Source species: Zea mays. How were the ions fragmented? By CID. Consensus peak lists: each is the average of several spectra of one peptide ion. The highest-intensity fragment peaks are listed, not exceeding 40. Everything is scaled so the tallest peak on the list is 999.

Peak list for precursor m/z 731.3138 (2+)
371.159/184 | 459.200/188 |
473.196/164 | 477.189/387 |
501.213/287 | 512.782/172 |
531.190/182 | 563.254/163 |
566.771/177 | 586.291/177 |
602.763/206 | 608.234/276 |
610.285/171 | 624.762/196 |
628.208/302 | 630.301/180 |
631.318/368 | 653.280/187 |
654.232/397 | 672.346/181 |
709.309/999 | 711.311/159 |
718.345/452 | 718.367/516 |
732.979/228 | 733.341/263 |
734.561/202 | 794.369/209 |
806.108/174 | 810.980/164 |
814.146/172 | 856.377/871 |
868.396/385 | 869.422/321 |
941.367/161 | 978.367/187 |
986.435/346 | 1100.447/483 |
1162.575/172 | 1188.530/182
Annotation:
709.309: y7
856.377: y8 +F
1100.447: y10 +DE
477.189: b4
459.200: b4-H2O
Assignment: VDFDEFGSMDATK - highly likely
Modifications: none; Theoretical neutral mass: 1460.6130 Da; Explained intensity: 26%; Backbone bonds with an ion: 4 of 12; Stretches of unproven order: V1-F3, G7-K13